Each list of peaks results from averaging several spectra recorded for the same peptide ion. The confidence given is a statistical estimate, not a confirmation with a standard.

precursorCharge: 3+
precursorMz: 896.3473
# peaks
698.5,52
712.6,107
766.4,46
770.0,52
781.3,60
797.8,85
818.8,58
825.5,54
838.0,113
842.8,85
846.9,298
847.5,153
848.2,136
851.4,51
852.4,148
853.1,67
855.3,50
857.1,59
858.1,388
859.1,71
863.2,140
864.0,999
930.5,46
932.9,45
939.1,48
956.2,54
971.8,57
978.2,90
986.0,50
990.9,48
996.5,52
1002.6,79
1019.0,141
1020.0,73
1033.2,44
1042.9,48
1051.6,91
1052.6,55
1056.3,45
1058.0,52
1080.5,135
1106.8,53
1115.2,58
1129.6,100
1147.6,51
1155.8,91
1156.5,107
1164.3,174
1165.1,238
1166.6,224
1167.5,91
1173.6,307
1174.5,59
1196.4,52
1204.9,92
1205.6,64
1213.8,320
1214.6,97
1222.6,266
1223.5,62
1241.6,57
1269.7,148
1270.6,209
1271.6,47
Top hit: KNDNYMDDNMS[+79.9663]IDDNDNYSVPK
Estimated confidence: secure
Competing matches: none found
Mods: phosphorylation on S11 | Chemical formula: C106H160N29O47PS2 | Stretches of unproven order: K1-M6, N9-M10, S11-I12, D14-D16, N17-Y18, S19-K22
Annotation: y9 at 1051.6 | y10 +D at 1166.6 | b6 at 766.4 | b8 +DD at 996.5 | b10 +NM at 1241.6 | b13^2 +S[+79.9663]ID at 818.8 | b16^2 +DND at 990.9 | b18^2 +NY at 1129.6 | b12-H3PO4^2 at 712.6 | b13-H3PO4^2 at 770.0 | b18-H3PO4^2 at 1080.5 | prec-H3PO4^3 at 864.0 | y9 M+1 at 1052.6 | y10 M+1 at 1167.5

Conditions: Species sampled: Plasmodium falciparum. The data were collected using CID fragmentation. The fragment scans are low resolution (about ±0.5 m/z).